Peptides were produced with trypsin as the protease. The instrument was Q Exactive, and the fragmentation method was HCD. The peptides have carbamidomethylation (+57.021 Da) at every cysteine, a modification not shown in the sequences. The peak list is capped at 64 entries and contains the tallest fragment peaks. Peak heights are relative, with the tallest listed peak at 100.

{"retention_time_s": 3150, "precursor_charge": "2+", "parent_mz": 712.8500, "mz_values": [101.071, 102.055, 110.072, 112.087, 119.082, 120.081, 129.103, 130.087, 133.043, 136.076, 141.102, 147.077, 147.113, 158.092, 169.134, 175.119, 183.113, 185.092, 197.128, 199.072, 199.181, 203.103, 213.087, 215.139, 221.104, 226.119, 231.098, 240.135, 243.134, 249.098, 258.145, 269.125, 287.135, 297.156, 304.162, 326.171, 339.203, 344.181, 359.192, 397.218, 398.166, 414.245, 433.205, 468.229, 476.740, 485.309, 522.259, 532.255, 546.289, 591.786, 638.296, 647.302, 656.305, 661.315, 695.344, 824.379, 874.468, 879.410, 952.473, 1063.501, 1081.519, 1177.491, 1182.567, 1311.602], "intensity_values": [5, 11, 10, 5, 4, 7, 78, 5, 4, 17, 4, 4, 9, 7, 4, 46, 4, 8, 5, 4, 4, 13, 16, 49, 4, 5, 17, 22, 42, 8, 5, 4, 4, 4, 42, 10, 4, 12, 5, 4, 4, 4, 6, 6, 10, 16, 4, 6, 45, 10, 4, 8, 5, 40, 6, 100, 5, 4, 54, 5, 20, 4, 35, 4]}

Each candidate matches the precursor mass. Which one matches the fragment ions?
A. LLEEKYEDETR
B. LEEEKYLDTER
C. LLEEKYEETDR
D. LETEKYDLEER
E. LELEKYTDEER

D
b and y ion matches: 3 for A, 7 for B, 3 for C, 16 for D and 8 for E.

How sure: 0.99
Marked peaks: 102.055 = immonium E; 112.087 = immonium R-NH3; 136.076 = immonium Y; 158.092 = y1-NH3; 175.119 = y1; 203.103 = ET-CO internal; 213.087 = ET-H2O internal; 215.139 = a2; 231.098 = ET internal; 240.135 = EK-H2O internal; 243.134 = b2; 258.145 = EK internal; 287.135 = y2-NH3; 304.162 = y2; 326.171 = b3-H2O; 344.181 = b3; 359.192 = TEK internal; 433.205 = y3; 468.229 = y7-NH3²⁺; 476.740 = y7²⁺; 522.259 = TEKY internal; 532.255 = y8-H2O²⁺; 546.289 = y4; 591.786 = y9²⁺; 647.302 = y10-H2O²⁺; 656.305 = y10²⁺; 661.315 = y5; 824.379 = y6; 879.410 = b7; 952.473 = y7; 1063.501 = y8-H2O; 1081.519 = y8; 1182.567 = y9; 1311.602 = y10